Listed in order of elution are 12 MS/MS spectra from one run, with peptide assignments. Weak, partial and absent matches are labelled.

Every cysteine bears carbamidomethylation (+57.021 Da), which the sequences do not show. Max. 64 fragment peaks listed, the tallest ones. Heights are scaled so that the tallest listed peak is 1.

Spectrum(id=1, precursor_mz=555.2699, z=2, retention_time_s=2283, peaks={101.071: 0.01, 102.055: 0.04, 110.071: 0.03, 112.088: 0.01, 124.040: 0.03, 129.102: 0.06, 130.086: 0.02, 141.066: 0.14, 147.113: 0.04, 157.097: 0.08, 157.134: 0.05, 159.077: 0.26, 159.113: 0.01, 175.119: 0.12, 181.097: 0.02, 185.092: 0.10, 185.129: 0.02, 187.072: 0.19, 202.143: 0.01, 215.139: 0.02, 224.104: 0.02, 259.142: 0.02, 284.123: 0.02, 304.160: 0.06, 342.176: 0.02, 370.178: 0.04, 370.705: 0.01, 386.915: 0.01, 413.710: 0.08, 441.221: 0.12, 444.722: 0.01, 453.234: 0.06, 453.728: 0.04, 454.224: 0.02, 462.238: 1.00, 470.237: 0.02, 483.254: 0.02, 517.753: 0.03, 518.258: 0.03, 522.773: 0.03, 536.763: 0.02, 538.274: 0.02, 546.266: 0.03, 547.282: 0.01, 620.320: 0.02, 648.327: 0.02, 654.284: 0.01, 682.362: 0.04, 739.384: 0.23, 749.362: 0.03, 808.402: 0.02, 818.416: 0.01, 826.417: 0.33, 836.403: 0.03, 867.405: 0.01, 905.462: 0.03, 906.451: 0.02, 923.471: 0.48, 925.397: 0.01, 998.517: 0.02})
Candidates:
* GEPSGQLHER	confident, 99%
Bond coverage: 7 of 9; Observed mass: 1108.525 Da
Peak annotations:
y1: 175.12
y2: 304.16
y3: 441.22
y5: 682.36
y6: 739.38
y7: 826.42
y7^2: 413.71
y8: 923.47
y8^2: 462.24
b2: 187.07
b3: 284.12
y7-H2O: 808.40
y8-H2O: 905.46
y8-NH3: 906.45
y8-H2O^2: 453.23
y8-NH3^2: 453.73
y9-H2O^2: 517.75
a2: 159.08
precursor-H2O^2: 546.27
int PS-CO: 157.10
int PS: 185.09
int PSGQL: 483.25
imm. Q: 101.07
imm. E: 102.06
imm. H: 110.07
imm. R-NH3: 112.09
y9-H2O^2+i: 518.26

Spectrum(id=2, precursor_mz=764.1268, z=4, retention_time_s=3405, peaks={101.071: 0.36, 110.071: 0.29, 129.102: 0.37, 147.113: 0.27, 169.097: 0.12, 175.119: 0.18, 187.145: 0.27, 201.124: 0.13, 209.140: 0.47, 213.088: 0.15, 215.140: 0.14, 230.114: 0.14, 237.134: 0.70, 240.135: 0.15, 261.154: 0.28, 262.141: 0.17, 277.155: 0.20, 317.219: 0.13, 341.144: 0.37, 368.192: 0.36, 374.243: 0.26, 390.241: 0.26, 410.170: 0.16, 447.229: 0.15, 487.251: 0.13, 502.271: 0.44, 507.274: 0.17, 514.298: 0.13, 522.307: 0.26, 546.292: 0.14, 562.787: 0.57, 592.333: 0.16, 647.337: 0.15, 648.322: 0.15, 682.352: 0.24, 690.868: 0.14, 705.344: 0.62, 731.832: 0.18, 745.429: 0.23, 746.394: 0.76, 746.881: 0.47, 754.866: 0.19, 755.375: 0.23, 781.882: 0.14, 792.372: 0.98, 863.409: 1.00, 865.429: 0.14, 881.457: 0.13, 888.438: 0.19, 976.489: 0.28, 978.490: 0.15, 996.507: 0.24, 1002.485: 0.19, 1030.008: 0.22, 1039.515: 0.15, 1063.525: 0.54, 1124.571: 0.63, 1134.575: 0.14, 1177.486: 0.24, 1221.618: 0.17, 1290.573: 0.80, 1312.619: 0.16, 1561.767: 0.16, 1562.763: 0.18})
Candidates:
* DKAAKPAADGAQPAAQPDQSASLASGSADIDK selected as M+1	probable, 85%
* anything else	unlikely, 15%
Bond coverage: 14 of 31; Species: Rhizobium johnstonii; Observed mass: 3052.478 Da (M+1 peak)
Peak annotations:
y1: 147.11
y2: 262.14
y6: 648.32
y7: 705.34
y8: 792.37
y9: 863.41
y10: 976.49
y11: 1063.53
y12: 1134.58
b5: 514.30
b11: 996.51
b12: 1124.57
b12^2: 562.79
b13: 1221.62
b15^2: 682.35
y1-H2O: 129.10
b4-H2O: 368.19
b11-H2O: 978.49
b22-H2O^2: 1030.01
int PA: 169.10
int SL: 201.12
int PD: 213.09
int PAA: 240.14
int QPD: 341.14
imm. Q: 101.07

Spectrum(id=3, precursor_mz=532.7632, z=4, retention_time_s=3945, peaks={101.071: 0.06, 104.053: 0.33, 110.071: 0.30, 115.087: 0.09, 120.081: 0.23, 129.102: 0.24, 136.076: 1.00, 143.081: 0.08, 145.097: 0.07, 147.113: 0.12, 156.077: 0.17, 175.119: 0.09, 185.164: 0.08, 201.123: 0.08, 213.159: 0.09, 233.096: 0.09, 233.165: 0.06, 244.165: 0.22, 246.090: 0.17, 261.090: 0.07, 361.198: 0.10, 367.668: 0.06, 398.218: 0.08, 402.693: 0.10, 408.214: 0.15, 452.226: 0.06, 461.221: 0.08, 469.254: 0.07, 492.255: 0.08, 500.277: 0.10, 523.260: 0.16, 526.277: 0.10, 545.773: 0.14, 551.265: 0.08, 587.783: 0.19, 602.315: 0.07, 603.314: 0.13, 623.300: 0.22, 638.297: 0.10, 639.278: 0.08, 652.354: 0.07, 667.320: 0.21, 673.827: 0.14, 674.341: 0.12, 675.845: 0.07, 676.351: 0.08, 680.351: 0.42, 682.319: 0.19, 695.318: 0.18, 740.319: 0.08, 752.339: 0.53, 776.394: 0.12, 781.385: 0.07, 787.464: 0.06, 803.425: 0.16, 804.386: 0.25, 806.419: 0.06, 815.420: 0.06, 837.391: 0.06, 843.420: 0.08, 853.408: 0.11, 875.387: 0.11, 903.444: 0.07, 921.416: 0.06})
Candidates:
* AKDFGYVTAGDVVHGQYGSR selected as M+1	probable, 90%
Bond coverage: 8 of 19; Observed mass: 2127.024 Da (M+1 peak)
Peak annotations:
y1: 175.12
y6: 667.32
y7^2: 402.69
y8: 903.44
y8^2: 452.23
y11^2: 587.78
y12^2: 623.30
y13^2: 673.83
b6: 682.32
b7: 781.39
imm. Q: 101.07
imm. H: 110.07
imm. F: 120.08
imm. Y: 136.08

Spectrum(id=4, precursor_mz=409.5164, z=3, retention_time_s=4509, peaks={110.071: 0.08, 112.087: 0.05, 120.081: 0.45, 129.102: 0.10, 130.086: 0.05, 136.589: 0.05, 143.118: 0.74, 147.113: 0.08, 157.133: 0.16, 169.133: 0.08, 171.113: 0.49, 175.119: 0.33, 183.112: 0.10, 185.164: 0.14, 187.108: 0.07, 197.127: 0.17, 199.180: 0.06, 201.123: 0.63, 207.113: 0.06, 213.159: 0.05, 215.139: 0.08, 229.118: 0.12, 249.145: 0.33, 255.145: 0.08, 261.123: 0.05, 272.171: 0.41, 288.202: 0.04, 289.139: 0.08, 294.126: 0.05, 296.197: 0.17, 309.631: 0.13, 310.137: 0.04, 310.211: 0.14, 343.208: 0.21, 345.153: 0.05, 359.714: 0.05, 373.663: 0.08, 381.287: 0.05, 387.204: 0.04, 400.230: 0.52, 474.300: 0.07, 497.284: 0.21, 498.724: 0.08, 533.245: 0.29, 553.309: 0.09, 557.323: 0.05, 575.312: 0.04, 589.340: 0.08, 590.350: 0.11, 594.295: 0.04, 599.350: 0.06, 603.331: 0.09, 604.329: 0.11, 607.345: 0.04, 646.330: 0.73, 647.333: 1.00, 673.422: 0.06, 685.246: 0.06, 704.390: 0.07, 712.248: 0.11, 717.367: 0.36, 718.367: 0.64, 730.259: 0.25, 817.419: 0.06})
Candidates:
* DLSFENPGAPR with an aluminium ion in place of three protons (+23.958 Da); the site is not settled	probable, 90%
Observed mass: 1225.527 Da
Peak annotations:
y1: 175.12
y2: 272.17
y2^2: 136.59
y3: 343.21
y4: 400.23
y5: 497.28
y5^2: 249.15
b2: 229.12
b6: 730.26
y2-NH3: 255.15
y6-NH3: 594.30
y7-H2O^2: 373.66
b6-H2O: 712.25
a2: 201.12
imm. R-NH3: 112.09
imm. F: 120.08

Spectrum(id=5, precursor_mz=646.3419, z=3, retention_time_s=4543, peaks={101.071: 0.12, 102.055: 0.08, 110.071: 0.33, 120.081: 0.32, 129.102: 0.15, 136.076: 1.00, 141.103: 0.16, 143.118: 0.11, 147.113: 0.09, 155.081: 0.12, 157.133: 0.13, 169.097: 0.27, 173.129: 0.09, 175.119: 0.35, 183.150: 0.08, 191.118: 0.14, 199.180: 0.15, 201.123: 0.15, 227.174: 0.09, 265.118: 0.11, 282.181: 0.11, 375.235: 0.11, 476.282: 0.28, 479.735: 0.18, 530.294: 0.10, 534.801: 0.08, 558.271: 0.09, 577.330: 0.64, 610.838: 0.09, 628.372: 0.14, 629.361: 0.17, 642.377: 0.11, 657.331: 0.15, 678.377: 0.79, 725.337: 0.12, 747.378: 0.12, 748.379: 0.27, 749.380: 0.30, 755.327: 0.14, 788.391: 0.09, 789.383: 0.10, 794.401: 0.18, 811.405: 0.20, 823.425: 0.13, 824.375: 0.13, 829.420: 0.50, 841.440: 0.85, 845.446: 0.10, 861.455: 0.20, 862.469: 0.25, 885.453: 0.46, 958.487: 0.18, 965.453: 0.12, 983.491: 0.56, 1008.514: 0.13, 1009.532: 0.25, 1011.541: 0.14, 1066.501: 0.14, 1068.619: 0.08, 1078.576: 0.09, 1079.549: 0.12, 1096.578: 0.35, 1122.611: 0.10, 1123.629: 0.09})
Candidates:
* LSYGHVTAPGIYTTTVTR	confident, 99%
Bond coverage: 12 of 17; Observed mass: 1936.004 Da
Peak annotations:
y1: 175.12
y3: 375.24
y4: 476.28
y5: 577.33
y6: 678.38
y7: 841.44
y9: 1011.54
b2: 201.12
b5: 558.27
b6: 657.33
b8: 829.42
b10: 983.49
b11: 1096.58
y7-H2O: 823.43
b8-H2O: 811.41
b11-H2O: 1078.58
a2: 173.13
int AP-CO: 141.10
int PG: 155.08
int AP: 169.10
int YT: 265.12
imm. H: 110.07
imm. Y: 136.08

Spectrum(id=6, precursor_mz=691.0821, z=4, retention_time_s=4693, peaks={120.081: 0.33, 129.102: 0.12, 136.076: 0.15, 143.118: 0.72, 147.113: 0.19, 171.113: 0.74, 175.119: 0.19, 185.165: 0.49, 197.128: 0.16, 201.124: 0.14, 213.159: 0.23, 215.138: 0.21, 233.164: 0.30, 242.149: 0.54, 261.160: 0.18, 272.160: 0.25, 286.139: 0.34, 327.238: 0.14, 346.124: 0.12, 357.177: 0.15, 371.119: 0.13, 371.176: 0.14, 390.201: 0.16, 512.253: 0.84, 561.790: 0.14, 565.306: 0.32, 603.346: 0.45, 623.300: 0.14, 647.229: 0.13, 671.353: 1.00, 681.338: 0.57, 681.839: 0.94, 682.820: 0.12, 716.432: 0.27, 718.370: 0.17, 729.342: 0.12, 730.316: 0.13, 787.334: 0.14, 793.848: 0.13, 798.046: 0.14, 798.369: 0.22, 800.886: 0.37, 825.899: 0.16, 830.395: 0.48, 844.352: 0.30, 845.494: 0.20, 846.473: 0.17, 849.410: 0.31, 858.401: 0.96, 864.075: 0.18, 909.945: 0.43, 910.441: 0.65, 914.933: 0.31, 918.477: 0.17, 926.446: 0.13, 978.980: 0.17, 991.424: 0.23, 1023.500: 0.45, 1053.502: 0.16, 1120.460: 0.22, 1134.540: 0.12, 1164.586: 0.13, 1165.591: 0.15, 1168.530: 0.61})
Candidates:
* AVTPGTYDHPAANVEDMYRPELSAR selected as M+1	probable, 90%
Bond coverage: 8 of 24; Observed mass: 2760.299 Da (M+1 peak)
Peak annotations:
y1: 175.12
y9^2: 561.79
y14^2: 825.90
y16^2: 909.95
y21^3: 798.05
y22^3: 830.40
y23^3: 864.08
b2: 171.11
b3: 272.16
b20^3: 729.34
a2: 143.12
imm. Y: 136.08
y16^2+i: 910.44

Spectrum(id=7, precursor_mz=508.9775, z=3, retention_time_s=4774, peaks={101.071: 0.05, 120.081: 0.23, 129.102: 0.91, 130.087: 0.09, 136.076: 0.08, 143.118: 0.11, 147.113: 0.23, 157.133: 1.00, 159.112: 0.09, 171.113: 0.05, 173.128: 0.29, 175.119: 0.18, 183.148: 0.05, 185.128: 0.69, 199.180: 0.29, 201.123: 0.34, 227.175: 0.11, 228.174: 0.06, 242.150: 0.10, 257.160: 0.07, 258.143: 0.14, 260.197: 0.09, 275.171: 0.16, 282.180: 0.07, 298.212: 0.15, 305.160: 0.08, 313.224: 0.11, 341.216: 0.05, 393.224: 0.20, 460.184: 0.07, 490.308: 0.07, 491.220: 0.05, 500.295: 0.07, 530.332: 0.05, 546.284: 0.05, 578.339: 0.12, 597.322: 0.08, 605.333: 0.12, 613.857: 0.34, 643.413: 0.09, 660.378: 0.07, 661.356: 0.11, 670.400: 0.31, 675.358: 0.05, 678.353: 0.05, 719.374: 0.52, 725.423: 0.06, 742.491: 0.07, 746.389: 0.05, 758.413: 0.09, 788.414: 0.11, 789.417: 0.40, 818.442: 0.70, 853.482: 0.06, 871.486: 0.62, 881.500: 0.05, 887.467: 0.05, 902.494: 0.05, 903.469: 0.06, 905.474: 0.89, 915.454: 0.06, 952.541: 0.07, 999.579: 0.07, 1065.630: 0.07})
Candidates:
* ALLAGVKPLGTLDQK selected as M+1	confident, 99%
Bond coverage: 8 of 14; Species: Rhizobium johnstonii; Observed mass: 1523.911 Da (M+1 peak)
Peak annotations:
y1: 147.11
y2: 275.17
y6: 661.36
y8: 871.49
y9: 999.58
y9^2: 500.30
y11^2: 578.34
y12^2: 613.86
y13^2: 670.40
b2: 185.13
b3: 298.21
y1-H2O: 129.10
y1-NH3: 130.09
y2-H2O: 257.16
y2-NH3: 258.14
y8-H2O: 853.48
a2: 157.13
int LAG: 242.15
int LAGV: 341.22
int PLGTLD: 597.32
imm. Q: 101.07

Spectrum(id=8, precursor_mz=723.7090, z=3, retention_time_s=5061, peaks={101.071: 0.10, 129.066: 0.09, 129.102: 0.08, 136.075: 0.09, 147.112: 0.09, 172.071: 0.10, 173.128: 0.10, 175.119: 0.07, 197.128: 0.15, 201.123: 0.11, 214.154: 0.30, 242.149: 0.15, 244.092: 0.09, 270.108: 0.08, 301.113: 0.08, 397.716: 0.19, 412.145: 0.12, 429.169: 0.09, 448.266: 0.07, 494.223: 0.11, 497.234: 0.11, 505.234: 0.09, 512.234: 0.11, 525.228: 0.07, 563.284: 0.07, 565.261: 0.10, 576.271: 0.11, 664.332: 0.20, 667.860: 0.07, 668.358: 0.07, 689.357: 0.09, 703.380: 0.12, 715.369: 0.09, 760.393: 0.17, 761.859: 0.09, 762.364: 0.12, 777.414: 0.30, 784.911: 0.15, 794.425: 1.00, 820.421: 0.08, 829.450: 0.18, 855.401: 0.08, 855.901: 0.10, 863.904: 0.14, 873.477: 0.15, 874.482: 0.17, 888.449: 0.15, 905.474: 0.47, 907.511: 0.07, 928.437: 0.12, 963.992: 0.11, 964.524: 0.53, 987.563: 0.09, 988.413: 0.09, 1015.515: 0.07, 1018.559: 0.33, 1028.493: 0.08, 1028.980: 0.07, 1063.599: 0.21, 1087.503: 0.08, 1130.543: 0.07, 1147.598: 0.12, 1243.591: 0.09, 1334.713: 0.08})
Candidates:
* QLADTAYAGDVVGIPNHGTLR selected as M+1	confident, 99%
Bond coverage: 9 of 20; Observed mass: 2168.105 Da (M+1 peak)
Peak annotations:
y1: 175.12
y7: 794.43
y7^2: 397.72
y8: 907.51
y9: 964.52
y10: 1063.60
y13: 1334.71
y13^2: 667.86
y14^2: 703.38
y15^2: 784.91
y19^2: 963.99
b2: 242.15
b5-NH3: 512.23
b11-H2O: 1087.50
b13-H2O: 1243.59
a1: 101.07
a2: 214.15
int AG: 129.07
int AGD: 244.09
imm. Y: 136.08
y13^2+i: 668.36

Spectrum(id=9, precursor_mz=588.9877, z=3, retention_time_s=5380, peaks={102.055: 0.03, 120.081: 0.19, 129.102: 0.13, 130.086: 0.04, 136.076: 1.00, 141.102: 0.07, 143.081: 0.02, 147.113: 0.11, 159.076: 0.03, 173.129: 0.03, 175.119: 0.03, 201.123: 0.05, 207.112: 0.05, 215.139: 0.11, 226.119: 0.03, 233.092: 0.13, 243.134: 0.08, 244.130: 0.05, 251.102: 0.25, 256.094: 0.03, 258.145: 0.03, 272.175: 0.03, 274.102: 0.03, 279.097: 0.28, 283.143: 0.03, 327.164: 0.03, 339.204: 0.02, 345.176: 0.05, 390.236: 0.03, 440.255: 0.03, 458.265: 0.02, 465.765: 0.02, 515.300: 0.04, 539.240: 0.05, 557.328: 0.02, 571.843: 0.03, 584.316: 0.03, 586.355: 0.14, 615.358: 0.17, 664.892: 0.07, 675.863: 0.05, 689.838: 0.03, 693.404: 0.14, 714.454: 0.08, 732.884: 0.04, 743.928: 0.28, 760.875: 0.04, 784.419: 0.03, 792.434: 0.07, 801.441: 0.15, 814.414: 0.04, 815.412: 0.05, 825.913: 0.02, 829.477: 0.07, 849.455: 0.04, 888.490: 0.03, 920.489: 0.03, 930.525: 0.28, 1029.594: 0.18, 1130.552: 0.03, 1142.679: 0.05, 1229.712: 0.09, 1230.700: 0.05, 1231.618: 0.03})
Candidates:
* YDTGVSLVTDKPVSGVK	confident, 99%
Bond coverage: 13 of 16; Observed mass: 1763.941 Da
Peak annotations:
y1: 147.11
y4: 390.24
y6: 586.36
y7: 714.45
y8: 829.48
y9: 930.53
y9^2: 465.77
y10: 1029.59
y10^2: 515.30
y11: 1142.68
y11^2: 571.84
y12: 1229.71
y12^2: 615.36
y13^2: 664.89
y14^2: 693.40
y15^2: 743.93
y16^2: 801.44
b2: 279.10
y1-H2O: 129.10
y1-NH3: 130.09
y16-H2O^2: 792.43
a2: 251.10
int TG: 159.08
int SL-CO: 173.13
int SL: 201.12
int DK: 244.13
int DTG-H2O: 256.09
int TGV: 258.15
int DTG: 274.10
int TDK-H2O: 327.16
int TDK: 345.18
imm. Y: 136.08

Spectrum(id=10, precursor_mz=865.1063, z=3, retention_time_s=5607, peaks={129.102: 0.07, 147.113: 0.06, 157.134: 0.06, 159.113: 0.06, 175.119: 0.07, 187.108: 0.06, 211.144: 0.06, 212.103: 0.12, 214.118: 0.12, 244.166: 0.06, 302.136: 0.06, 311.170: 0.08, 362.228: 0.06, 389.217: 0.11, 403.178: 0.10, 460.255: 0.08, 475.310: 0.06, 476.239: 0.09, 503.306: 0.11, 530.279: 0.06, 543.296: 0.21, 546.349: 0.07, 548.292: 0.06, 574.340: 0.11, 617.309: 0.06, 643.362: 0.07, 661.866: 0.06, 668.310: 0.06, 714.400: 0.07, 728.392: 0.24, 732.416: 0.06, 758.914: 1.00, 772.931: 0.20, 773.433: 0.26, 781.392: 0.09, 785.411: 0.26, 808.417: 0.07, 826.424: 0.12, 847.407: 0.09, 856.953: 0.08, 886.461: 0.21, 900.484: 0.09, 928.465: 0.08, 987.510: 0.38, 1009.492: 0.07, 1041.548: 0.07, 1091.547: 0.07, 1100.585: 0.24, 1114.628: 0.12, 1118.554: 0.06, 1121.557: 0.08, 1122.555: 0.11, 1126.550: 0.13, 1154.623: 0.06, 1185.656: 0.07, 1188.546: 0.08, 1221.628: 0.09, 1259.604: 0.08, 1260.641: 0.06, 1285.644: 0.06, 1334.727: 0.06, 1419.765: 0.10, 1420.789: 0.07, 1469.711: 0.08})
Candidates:
* SVDTPVNLGANDPNVITTGPATTNPK	probable, 90%
Bond coverage: 11 of 25; Observed mass: 2592.297 Da
Peak annotations:
y1: 147.11
y2: 244.17
y7: 728.39
y8: 785.41
y9: 886.46
y10: 987.51
y11: 1100.59
b2: 187.11
b3: 302.14
b4: 403.18
b8: 826.42
y1-H2O: 129.10
y17-NH3^2: 847.41
b8-H2O: 808.42
a2: 159.11
int PVN: 311.17

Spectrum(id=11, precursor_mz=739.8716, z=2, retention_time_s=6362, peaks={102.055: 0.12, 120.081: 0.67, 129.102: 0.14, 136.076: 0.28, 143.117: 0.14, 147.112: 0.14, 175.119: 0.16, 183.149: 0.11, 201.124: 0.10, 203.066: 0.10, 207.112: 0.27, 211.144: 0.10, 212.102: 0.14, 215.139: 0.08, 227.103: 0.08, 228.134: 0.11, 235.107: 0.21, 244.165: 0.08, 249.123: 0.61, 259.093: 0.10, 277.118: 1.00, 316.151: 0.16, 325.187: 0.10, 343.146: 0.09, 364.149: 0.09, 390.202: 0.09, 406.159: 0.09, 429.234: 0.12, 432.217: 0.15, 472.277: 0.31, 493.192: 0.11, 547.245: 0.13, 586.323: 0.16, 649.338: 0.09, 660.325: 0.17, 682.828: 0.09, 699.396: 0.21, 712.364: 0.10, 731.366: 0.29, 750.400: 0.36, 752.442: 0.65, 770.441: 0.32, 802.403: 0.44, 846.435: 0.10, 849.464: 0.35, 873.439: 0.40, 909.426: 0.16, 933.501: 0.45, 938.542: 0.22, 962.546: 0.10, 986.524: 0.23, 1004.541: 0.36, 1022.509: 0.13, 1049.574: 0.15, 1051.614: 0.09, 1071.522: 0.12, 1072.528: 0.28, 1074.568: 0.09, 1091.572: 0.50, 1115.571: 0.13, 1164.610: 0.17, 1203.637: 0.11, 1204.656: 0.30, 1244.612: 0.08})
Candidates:
* IPNMLDAAVDGSFK selected as M+1	likely, 70%
* anything else	unlikely, 30%
Observed mass: 1477.729 Da (M+1 peak)
Peak annotations:
y1: 147.11
y9: 909.43
y10: 1022.51
y13^2: 682.83
b2: 211.14
b3: 325.19
y1-H2O: 129.10
a2: 183.15
imm. F: 120.08

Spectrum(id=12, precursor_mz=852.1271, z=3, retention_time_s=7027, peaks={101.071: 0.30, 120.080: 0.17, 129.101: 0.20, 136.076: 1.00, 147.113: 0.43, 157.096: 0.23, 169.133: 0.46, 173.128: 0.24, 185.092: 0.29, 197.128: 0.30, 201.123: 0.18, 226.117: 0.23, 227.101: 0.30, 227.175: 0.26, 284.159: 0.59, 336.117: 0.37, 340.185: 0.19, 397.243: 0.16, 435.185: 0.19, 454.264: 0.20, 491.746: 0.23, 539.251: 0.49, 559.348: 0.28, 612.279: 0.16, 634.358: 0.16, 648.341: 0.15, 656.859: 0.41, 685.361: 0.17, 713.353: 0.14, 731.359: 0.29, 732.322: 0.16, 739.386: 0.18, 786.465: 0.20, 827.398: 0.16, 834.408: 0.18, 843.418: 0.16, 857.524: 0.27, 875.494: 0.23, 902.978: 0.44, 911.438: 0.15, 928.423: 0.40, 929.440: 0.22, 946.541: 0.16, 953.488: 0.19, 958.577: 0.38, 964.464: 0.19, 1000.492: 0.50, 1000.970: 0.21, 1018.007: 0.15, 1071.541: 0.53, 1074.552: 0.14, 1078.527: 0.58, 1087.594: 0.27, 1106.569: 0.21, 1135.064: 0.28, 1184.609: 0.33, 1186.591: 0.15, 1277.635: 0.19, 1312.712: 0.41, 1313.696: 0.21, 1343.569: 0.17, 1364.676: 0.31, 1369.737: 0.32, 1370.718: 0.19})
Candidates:
* ILIM(ox)DEPTAALGPQETAQVGELIK selected as M+1	probable, 90%
Bond coverage: 11 of 23; Observed mass: 2553.359 Da (M+1 peak)
Peak annotations:
y1: 147.11
y5: 559.35
y7: 786.47
y8: 857.52
y10: 1087.59
y12: 1312.71
y12^2: 656.86
y13: 1369.74
y13^2: 685.36
b2: 227.18
b6: 731.36
b9: 1000.49
b10: 1071.54
b11: 1184.61
y1-H2O: 129.10
y12-NH3^2: 648.34
y18-H2O^2: 902.98
b6-H2O: 713.35
b8-H2O: 911.44
int PTAAL: 454.26
imm. Q: 101.07

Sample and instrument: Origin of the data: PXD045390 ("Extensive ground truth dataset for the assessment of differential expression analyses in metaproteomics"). FASP (pure cultures, matrix 1) or S-Trap (matrices 2, 3) lysis and tryptic digestion, C18 desalting; peptides mixed at defined ratios; 1 µg on 75 cm C18 nanoLC, 140 min gradient, Orbitrap Exploris 480 DDA top15. enzyme=trypsin. Mass spectrometer: Orbitrap Exploris 480. Fragmentation method: HCD.